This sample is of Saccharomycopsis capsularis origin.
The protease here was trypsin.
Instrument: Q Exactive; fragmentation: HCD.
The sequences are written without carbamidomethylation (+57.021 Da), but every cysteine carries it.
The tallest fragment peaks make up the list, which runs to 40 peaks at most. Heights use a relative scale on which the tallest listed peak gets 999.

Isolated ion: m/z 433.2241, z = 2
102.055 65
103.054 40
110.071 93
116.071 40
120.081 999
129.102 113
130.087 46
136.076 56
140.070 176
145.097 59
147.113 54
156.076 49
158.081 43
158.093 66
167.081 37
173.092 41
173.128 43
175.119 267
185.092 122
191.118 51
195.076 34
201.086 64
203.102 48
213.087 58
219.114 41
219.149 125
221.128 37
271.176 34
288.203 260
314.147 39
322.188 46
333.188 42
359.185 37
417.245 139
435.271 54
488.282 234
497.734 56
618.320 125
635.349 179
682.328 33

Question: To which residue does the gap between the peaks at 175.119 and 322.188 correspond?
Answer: The gap equals 147.069 and corresponds to phenylalanine (F), which has a residue mass of 147.068.

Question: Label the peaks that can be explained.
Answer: 102.055 = a1, 120.081 = immonium F, 145.097 = int. TA-28, 158.093 = y1-17, 173.092 = int. TA, 175.119 = y1, 201.086 = int. AE, 203.102 = a2, 213.087 = b2-18, 322.188 = y2, 435.271 = y3, 618.320 = y5-17, 635.349 = y5

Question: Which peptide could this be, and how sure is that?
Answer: ETAELFR
Conf.: 0.95

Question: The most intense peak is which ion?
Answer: Peak at m/z 120.081, assigned immonium F: the immonium ion of phenylalanine.

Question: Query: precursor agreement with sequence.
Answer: Calculated m/z: 433.2243; error: -0.6 ppm.

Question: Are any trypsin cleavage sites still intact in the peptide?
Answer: No, none.